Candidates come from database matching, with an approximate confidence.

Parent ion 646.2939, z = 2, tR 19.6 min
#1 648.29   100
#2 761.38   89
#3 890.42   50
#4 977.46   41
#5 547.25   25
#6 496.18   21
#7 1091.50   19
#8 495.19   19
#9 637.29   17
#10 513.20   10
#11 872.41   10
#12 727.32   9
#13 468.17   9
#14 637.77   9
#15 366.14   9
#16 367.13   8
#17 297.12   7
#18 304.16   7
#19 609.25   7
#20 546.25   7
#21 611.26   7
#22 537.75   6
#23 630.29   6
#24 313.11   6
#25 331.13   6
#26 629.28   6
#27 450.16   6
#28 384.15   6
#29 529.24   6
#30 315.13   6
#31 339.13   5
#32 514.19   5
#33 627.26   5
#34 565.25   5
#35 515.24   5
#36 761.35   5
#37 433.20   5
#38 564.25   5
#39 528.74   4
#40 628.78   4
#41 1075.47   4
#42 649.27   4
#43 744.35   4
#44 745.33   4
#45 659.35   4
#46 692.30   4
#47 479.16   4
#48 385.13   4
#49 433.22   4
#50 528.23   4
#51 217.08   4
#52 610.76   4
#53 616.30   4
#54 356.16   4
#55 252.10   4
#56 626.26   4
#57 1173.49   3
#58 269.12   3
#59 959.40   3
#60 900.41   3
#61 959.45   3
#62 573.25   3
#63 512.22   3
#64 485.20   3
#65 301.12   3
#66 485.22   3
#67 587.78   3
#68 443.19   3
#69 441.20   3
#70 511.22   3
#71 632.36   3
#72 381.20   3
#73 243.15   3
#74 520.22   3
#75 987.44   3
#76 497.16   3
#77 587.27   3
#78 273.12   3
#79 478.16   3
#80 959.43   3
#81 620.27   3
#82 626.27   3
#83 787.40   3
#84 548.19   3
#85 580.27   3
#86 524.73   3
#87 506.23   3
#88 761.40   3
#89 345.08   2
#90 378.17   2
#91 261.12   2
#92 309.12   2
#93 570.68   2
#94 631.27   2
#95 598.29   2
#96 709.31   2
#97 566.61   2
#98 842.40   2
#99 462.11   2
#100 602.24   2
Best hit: EANSELTNEER [0.99]
Calculated mass: 1290.5688 Da
Error: +3.5 ppm
Bond coverage: 8 of 10
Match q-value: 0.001
Observed mass: 1290.573 Da
Specificity: one end was not made by the enzyme
Residues the ladder does not order: E1-A2, E10-R11
Fragment ions: int. SE = 217.08 | int. ANS = 273.12 | b3-H2O+ = 297.12 | y2+ = 304.16 | int. NSE-H2O = 313.11 | b3+ = 315.13 | int. NSE = 331.13 | y6++ = 381.20 | b4-H2O+ = 384.15 | b4-NH3+ = 385.13 | y3+ = 433.20 | b5-H2O+ = 513.20 | y4-H2O+ = 529.24 | y9++ = 546.25 | y4+ = 547.25 | y10-NH3++ = 573.25 | b6-H2O+ = 626.27 | b6-NH3+ = 627.26 | y5-H2O+ = 630.29 | y5-NH3+ = 631.27 | precursor-H2O++ = 637.29 | precursor-NH3++ = 637.77 | y5+ = 648.29 | b7-H2O+ = 727.32 | y6-NH3+ = 744.35 | b7+ = 745.33 | y6+ = 761.38 | y7-H2O+ = 872.41 | y7+ = 890.42 | y8-H2O+ = 959.45 | y8+ = 977.46 | y9+ = 1091.50

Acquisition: The sample was sourced from Adineta vaga. Conditions of this sample: material: whole animal soluble protein extract. enzyme=trypsin. Mass spectrometer: timsTOF Pro.